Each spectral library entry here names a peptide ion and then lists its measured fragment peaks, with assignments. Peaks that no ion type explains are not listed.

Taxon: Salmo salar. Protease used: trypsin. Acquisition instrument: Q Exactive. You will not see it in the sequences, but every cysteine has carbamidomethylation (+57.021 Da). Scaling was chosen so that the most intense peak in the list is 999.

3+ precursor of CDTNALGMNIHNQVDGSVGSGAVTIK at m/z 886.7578
216.098	164	int TN
252.108	87	int HN
260.197	212	y2
276.065	999	b2
287.134	245	int TNA
303.112	191	int GMN
331.125	199	int DTN
359.101	269	b3-H2O
361.245	643	y3
377.111	709	b3
380.166	62	int HNQ
402.159	263	int DTNA
416.197	86	int LGMN
460.312	238	y4
473.146	174	b4-H2O
474.129	257	b4-NH3
479.233	153	int NIHN
491.155	181	b4
544.181	223	b5-H2O
545.167	687	b5-NH3
562.191	729	b5
588.370	302	y6
657.273	148	b6-H2O
675.401	144	y7
732.423	681	y8
776.398	71	y16-NH3++
784.908	400	y16++
831.501	285	y9
841.452	137	y17++
918.517	76	y10
975.547	787	y11
983.994	85	y20-NH3++
992.502	504	y20++
1040.530	71	y21-NH3++
1049.048	376	y21++
1090.576	707	y12
1141.570	60	y23++
1189.637	363	y13
1300.673	76	y14-NH3
1317.695	204	y14
1413.734	67	y15-H2O
1431.744	409	y15
1568.801	219	y16
Confidence: 99%

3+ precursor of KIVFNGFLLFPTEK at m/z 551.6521
199.181	113	int LL-CO
227.175	81	int LL
245.128	58	int FP
258.144	154	y2-H2O
276.154	151	y2
310.139	141	int PTE-H2O
319.139	118	int FNG
328.149	112	int PTE
341.255	112	b3
359.190	81	y3-H2O
377.203	203	y3
418.208	60	int VFNG
456.244	265	y4-H2O
466.208	20	int FNGF
474.256	999	y4
488.324	74	b4
603.313	95	y5-H2O
621.324	525	y5
641.379	60	b6-H2O
642.363	153	b6-NH3
659.386	280	b6
734.408	289	y6
778.458	69	a7
789.428	89	b7-NH3
806.456	214	b7
847.495	135	y7
891.543	49	a8
901.532	15	b8-H2O
902.517	51	b8-NH3
919.539	153	b8
1032.617	23	b9
Confidence: 99%

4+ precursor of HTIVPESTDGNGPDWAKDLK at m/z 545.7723
159.092	159	imm W
239.114	356	b2
260.197	397	y2
315.167	49	int AKD
334.189	100	b3-H2O
352.198	281	b3
375.224	132	y3
423.272	142	a4
428.249	24	int AKDL
433.257	193	b4-H2O
451.267	999	b4
501.246	81	int DWAK
503.321	92	y4
515.271	110	y9++
572.289	23	y10++
574.360	105	y5
592.296	27	y11-NH3++
600.808	113	y11++
649.808	24	y12-NH3++
658.316	55	y12++
677.365	171	b6
746.385	67	b7-H2O
760.435	115	y6
875.464	63	y7
972.521	88	y8
1029.535	98	y9
1182.605	30	y11-H2O
Confidence: 99%